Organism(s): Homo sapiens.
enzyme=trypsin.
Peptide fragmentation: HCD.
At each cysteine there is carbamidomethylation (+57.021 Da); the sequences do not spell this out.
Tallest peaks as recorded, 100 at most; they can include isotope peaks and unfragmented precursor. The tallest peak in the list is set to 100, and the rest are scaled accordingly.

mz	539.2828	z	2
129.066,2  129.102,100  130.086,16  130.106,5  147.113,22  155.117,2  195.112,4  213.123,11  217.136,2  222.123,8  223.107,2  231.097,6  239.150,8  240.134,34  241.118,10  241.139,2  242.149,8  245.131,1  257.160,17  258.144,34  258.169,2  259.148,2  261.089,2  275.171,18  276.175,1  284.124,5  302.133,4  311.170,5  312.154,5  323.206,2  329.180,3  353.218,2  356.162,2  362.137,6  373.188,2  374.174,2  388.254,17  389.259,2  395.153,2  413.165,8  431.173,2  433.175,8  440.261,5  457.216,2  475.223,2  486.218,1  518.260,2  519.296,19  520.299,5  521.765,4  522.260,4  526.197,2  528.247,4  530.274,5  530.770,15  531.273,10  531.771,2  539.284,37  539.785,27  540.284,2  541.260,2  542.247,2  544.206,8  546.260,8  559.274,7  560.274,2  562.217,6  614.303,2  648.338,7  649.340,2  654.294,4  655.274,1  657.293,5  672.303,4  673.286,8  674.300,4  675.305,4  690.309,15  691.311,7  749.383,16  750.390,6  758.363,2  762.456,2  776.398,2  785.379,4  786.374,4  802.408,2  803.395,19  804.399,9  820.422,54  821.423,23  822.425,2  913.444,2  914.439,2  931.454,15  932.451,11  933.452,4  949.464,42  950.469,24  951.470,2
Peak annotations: y1 (147.113); y2 (275.171); y3 (388.254); y4 (519.296); y5 (648.338); y6 (749.383); y7 (820.422); y8 (949.464); b2 (258.144); b3 (329.180); b5 (559.274); b6 (690.309); b7 (803.395); b8 (931.454); y1-H2O (129.102); y1-NH3 (130.086); y2-H2O (257.160); y7-H2O (802.408); b2-H2O (240.134); b2-NH3 (241.118); b3-H2O (311.170); b3-NH3 (312.154); b5-H2O (541.260); b5-NH3 (542.247); b6-H2O (672.303); b6-NH3 (673.286); b7-H2O (785.379); b8-H2O (913.444); a5 (531.273); p-H2O++ (530.274); p-NH3++ (530.770); p++ (539.284); internal-ML-CO (217.136); internal-TE (231.097); internal-LQ (242.149); internal-ML (245.131); internal-EM (261.089); internal-EAT-H2O (284.124); internal-EAT (302.133); internal-EML-H2O (356.162); internal-TEM (362.137); internal-MLQ (373.188); internal-EML (374.174); internal-ATEM (433.175); internal-TEML (475.223); y1-H2O iso1 (130.106); b2-H2O iso1 (241.139); b2 iso1 (259.148); y2 iso1 (276.175); y3 iso1 (389.259); y4 iso1 (520.299); p++ iso1 (539.785); p++ iso2 (540.284); b5 iso1 (560.274); y5 iso1 (649.340); b6 iso1 (691.311); y6 iso1 (750.390); b7 iso1 (804.399); y7 iso1 (821.423); y7 iso2 (822.425); b8 iso1 (932.451); b8 iso2 (933.452); y8 iso1 (950.469); y8 iso2 (951.470)
First choice: KEATEMLQK
Chance of being right: 99%
Chemical formula: C45H80N12O16S | Calculated monoisotopic mass: 1076.5536 Da | Backbone bonds with an ion: 8 of 8 | Protein match: Signal-transducing adaptor protein 1 (STAP1, Q9ULZ2) | Protein positions: 185-193 | Protein's organism: Homo sapiens | Measured neutral mass: 1076.551 Da | Order not shown by the fragments: none